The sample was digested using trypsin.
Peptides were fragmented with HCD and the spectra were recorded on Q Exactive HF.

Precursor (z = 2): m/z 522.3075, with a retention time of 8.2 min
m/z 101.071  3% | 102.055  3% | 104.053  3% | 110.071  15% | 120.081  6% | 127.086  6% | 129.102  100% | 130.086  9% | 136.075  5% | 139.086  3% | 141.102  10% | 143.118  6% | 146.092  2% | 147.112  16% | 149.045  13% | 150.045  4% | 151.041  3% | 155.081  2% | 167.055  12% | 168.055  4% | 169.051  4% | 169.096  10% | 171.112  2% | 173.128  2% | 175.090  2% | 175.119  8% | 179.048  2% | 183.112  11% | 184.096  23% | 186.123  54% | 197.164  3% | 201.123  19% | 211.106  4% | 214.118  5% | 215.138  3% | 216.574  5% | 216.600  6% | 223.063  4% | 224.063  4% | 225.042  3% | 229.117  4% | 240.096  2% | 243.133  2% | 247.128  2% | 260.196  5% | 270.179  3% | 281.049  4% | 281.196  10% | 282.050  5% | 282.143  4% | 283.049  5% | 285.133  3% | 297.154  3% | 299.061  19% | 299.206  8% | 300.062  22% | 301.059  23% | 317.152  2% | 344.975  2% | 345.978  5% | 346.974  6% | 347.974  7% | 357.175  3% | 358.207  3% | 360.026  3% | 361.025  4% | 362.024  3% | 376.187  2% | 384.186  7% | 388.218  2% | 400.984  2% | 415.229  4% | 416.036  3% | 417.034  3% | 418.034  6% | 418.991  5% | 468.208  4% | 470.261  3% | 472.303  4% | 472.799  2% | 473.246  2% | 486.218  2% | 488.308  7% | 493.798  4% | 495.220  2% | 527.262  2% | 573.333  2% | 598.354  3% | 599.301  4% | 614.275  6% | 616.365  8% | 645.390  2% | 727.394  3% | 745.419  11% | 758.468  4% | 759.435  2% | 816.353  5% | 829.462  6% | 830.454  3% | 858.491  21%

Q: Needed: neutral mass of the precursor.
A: Subtract 1.00728 from the m/z and multiply the result by 2: 1042.600 Da.

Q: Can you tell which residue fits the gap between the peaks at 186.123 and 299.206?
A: A difference of 113.083 is observed; it matches leucine or isoleucine (L/I), residue mass 113.084.

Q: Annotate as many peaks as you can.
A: 101.071 -> Imm-Q, 102.055 -> Imm-E, 129.102 -> y_1-H2O, 130.086 -> y_1-NH3, 147.112 -> y_1, 169.096 -> b_2-NH3, 186.123 -> b_2, 260.196 -> y_2, 281.196 -> b_3-H2O, 299.206 -> b_3, 468.208 -> internal-EQK[+100.0160]-H2O, 470.261 -> internal-QK[+100.0160]L, 486.218 -> internal-EQK[+100.0160], 488.308 -> y_3, 493.798 -> y_7 2+, 598.354 -> y_4-H2O, 599.301 -> internal-LEQK[+100.0160], 616.365 -> y_4, 727.394 -> y_5-H2O, 858.491 -> y_6

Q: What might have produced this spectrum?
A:
1. GKLEQK[+100.0160]LK (99%)

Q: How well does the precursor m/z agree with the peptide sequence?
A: The m/z should be 522.3084 in theory, so the error is -1.7 ppm.

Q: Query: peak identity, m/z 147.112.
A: Ion: y_1. m/z: 147.112. Corresponds to the last residue (K), charge 1+.

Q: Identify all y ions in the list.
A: y1, y2, y3, y4, y6 and y7.

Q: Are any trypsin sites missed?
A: 1: after K2.